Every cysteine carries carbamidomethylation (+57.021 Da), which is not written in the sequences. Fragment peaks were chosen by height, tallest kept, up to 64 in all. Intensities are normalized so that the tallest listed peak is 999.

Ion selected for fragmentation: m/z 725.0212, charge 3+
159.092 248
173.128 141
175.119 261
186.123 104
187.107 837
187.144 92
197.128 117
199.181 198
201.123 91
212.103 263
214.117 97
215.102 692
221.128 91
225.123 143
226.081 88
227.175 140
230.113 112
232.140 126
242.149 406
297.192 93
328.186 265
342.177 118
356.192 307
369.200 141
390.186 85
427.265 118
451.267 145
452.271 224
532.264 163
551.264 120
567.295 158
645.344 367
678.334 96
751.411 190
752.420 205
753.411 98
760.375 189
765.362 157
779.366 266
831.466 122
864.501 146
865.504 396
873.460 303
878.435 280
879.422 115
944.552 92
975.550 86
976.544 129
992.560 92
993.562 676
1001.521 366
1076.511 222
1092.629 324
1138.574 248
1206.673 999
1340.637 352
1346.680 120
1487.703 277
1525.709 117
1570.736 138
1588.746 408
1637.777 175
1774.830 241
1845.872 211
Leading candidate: DVLAWTFSDHQLDLYHGR
How sure: 0.99
Modified residues: none | Error: +1.3 ppm | Matched intensity: 44% | Backbone bonds with an ion: 15 of 17 | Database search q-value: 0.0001 | Measured neutral mass: 2172.042 Da | Residues whose order the peaks leave open: D1-V2, S8-D9
Fragment assignments:
ion	m/z
y1	175.119
y2	232.140
y3	369.200
y4	532.264
y5	645.344
y6	760.375
y7	873.460
y8	1001.521
y9	1138.574
y11	1340.637
y12	1487.703
y13	1588.746
y14	1774.830
y15	1845.872
b2	215.102
b3	328.186
y13-H2O	1570.736
b5-H2O	567.295
a2	187.107
internal QL	242.149
Imm-W	159.092

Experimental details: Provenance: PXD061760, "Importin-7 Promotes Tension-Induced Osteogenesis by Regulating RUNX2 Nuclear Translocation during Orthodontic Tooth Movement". Taxonomy: Rattus norvegicus. Sample conditions: material: bone marrow mesenchymal stem cells (lysate); pull-down: anti-IPO7 antibody; extract: immunoprecipitate. Protease used: trypsin. Measurements were performed with Q Exactive as the instrument. The software merged each recognised isotope cluster into one peak at charge 1.